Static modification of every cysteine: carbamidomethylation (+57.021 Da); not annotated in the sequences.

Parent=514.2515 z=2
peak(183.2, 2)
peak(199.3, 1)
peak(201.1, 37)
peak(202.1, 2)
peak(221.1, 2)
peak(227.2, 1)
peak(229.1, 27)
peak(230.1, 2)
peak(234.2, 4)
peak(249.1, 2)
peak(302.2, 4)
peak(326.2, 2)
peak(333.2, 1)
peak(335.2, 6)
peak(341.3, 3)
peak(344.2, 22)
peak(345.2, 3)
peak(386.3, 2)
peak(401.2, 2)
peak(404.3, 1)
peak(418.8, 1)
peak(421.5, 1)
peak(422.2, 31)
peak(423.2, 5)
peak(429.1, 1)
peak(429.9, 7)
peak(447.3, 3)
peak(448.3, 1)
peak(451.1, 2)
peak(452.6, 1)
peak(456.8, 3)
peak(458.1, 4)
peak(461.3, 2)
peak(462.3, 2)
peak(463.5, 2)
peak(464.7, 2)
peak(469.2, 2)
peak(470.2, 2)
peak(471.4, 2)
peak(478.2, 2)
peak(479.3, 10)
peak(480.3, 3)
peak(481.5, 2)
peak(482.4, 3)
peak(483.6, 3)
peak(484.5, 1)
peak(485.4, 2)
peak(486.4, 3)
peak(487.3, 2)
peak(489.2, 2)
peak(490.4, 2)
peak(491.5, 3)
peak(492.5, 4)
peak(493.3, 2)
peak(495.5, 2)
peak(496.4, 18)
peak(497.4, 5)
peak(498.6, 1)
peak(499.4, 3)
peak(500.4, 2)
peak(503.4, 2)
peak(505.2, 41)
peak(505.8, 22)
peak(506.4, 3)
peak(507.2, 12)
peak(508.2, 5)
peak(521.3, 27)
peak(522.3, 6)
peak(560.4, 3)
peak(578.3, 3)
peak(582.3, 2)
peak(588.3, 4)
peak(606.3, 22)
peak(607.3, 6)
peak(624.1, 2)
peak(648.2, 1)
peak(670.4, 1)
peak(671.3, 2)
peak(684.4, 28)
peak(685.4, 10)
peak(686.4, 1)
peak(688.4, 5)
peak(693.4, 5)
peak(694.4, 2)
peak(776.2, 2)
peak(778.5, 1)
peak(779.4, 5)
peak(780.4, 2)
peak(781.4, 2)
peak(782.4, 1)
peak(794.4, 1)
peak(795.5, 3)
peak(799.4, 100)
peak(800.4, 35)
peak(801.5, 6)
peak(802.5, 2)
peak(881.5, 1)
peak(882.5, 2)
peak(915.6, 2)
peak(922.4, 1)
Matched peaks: 234.2 y2+ +SK, 335.2 y3+ +T, 422.2 y4+ +S, 521.3 y5+ +V, 684.4 y6+ +Y, 799.4 y7+ +D, 456.8 y8++ +L, 229.1 b2+ +DL, 344.2 b3+ +D, 507.2 b4+ +Y, 606.3 b5+ +V, 693.4 b6+ +S, 781.4 y7-H2O+, 326.2 b3-H2O+, 588.3 b5-H2O+, 201.1 a2+, 479.3 a4+, 578.3 a5+, 505.2 precursor-H2O++, 423.2 y4+ isotope, 508.2 b4+ isotope, 522.3 y5+ isotope, 607.3 b5+ isotope, 685.4 y6+ isotope, 694.4 b6+ isotope, 800.4 y7+ isotope
Assignment: DLDYVSTSK (99%)
Mods: none | Molecular formula: C44H70N10O18 | Calculated mass: 1026.4870 Da | Mass error: +1.5 ppm | Share of listed intensity explained: 69% | Neutral mass: 1026.488 Da | Residues whose order the peaks leave open: S8-K9

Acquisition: Sample conditions: run type: standard; material: synthetic tryptic peptide pool. Data were collected with CID fragmentation on Orbitrap Fusion ETD. Fragment tolerance: 0.5 m/z. These are synthetic peptides, not a digest.